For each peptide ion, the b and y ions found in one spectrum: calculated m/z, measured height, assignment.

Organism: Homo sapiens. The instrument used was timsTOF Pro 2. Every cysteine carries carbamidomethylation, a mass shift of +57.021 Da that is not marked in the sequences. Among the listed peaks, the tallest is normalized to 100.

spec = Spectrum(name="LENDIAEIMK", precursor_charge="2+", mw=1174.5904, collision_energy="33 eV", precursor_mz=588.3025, masses=[243.134,278.153,357.177,391.237,472.204,520.280,591.317,656.325,704.401,785.368,819.428,898.452,933.471,1062.514], heights=[49,25,16,43,27,26,100,57,26,6,24,5,32,16], ann=["b2","y2","b3","y3","b4","y4","y5","b6","y6","b7","y7","b8","y8","y9"])

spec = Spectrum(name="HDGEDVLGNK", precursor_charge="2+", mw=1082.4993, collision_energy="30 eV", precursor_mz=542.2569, masses=[253.093,261.156,318.177,431.261,439.157,530.330,554.184,645.357,653.253,766.337,823.358,831.421,946.448], heights=[52,32,100,47,51,30,52,61,61,16,63,62,70], ann=["b2","y2","y3","y4","b4","y5","b5","y6","b6","b7","b8","y8","y9"])

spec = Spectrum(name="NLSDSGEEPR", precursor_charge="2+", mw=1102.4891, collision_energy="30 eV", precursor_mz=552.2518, masses=[272.172,315.166,401.214,517.225,530.257,587.278,674.310,703.289,789.337,876.369], heights=[51,49,34,16,33,60,100,33,10,85], ann=["y2","b3","y3","b5","y4","y5","y6","b7","y7","y8"])

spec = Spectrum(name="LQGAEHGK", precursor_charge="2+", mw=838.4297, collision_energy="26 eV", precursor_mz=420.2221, masses=[242.150,299.171,341.193,470.236,541.273,598.294,693.331,726.353], heights=[18,16,46,36,14,100,5,21], ann=["b2","b3","y3","y4","y5","y6","b7","y7"])

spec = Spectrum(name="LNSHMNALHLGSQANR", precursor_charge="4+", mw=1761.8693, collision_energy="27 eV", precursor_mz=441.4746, masses=[289.162,360.199,441.731,452.225,488.258,498.273,575.290,590.813,632.311,656.333,745.395,768.346,881.430,882.454], heights=[30,90,97,28,23,63,60,99,100,60,44,11,25,12], ann=["y2","y3","y8++","b4","y4","y9++","y5","y11++","y6","y12++","y7","b7","b8","y8"])